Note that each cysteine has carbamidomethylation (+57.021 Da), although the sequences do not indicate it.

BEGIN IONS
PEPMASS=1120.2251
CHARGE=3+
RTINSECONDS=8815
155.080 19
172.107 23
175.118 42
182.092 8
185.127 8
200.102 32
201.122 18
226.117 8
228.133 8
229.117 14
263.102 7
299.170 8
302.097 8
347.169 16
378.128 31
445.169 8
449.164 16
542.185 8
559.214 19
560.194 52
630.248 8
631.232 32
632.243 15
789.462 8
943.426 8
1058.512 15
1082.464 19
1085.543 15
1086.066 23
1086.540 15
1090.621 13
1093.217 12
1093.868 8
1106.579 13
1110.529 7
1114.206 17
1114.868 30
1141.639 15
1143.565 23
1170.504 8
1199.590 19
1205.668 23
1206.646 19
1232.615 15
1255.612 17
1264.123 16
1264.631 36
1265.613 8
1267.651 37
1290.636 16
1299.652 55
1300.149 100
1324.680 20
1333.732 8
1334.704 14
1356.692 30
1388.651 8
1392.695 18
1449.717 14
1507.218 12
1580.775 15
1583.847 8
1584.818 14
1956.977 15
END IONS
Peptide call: QAFDDAIAELDTLNEESYKDSTLIM(+15.99)QLLR
Match confidence: 90%
Mods: oxidation on M25 | Molecular formula: C145H232N36O53S | Calculated mass: 3357.6286 Da | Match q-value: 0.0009
Annotation: [(172.107, "a2+"), (175.118, "y1+"), (182.092, "b2-H2O+"), (200.102, "b2+"), (302.097, "int DDA"), (347.169, "b3+"), (378.128, "int FDD"), (445.169, "b4-NH3+"), (449.164, "int AFDD"), (559.214, "b5-H2O+"), (560.194, "b5-NH3+"), (630.248, "b6-H2O+"), (631.232, "b6-NH3+"), (789.462, "y6+"), (943.426, "b9-H2O+"), (1085.543, "y18++"), (1090.621, "y9+"), (1114.206, "prec-H2O+++"), (1199.590, "y20++"), (1205.668, "y10+"), (1255.612, "y21-NH3++"), (1264.123, "y21++"), (1264.631, "y21++ iso1"), (1267.651, "y22-CH4SO++"), (1290.636, "y22-H2O++"), (1299.652, "y22++"), (1300.149, "y22++ iso1"), (1333.732, "y11+"), (1583.847, "y13+")]

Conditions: Proteolysis was carried out with trypsin. Acquisition instrument: Q Exactive.